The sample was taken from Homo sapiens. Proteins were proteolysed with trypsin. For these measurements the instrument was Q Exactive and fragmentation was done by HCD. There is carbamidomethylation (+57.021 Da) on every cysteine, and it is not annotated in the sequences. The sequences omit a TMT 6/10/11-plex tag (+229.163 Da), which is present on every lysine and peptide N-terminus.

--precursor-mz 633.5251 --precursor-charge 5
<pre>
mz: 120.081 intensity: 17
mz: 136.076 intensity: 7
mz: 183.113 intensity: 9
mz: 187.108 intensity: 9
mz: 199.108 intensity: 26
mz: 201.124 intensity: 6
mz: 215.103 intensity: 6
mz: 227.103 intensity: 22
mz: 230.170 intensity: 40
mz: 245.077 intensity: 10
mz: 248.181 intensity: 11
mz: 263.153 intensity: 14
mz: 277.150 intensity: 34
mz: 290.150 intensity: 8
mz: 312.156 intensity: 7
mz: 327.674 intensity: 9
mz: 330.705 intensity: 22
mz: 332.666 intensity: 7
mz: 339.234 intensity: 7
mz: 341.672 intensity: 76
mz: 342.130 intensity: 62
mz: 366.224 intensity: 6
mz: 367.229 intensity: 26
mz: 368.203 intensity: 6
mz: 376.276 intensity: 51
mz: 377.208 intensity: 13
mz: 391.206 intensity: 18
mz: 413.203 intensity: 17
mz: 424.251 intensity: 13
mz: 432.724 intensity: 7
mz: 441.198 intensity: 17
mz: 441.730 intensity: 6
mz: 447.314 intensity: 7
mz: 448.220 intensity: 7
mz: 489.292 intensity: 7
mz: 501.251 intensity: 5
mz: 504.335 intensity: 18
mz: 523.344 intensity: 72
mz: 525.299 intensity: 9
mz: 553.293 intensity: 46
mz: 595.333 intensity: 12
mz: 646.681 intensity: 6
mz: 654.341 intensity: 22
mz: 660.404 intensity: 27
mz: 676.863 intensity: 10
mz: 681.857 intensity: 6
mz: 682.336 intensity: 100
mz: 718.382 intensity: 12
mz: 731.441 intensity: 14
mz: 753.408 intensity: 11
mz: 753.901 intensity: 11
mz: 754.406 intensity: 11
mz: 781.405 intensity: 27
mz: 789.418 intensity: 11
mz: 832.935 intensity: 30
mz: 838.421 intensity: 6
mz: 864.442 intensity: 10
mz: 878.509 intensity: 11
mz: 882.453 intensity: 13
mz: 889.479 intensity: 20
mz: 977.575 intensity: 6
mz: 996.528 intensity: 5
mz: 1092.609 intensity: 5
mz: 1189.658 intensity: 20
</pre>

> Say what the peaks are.
120.08: F immonium | 136.08: Y immonium | 183.11: int VT-H2O | 187.11: int DV-CO | 199.11: int TP | 201.12: int VT | 215.10: int DV | 227.10: int PE | 230.17: cleaved tag | 245.08: int ED | 277.15: b3++ | 312.16: int PDV | 330.71: y3++ | 332.67: b4-H2O++ | 339.23: a1 | 341.67: b4++ | 342.13: int PED | 366.22: y4++ | 367.23: b1 | 376.28: y1 | 391.21: b5++ | 424.25: b2 | 432.72: b6-H2O++ | 441.20: int PEDV | 441.73: b6++ | 489.29: y6++ | 523.34: y2 | 525.30: a3 | 553.29: b3 | 595.33: y8++ | 654.34: a4 | 660.40: y3 | 676.86: y9++ | 682.34: b4 | 731.44: y4 | 753.41: a5 | 781.41: b5 | 864.44: b6-H2O | 878.51: y5 | 882.45: b6 | 977.58: y6 | 1092.61: y7 | 1189.66: y8

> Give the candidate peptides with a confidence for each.
HGEEVTPEDVLSAAM[Oxidation]YPDVFAHFK
P(correct): 0.99

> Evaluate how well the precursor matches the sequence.
Against the calculated m/z of 633.5220, the error is +4.8 ppm.

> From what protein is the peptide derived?
Pyruvate carboxylase, mitochondrial (PC, P11498), residues 998 to 1021.

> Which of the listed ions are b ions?
b1, b2, b3, b4, b5 and b6.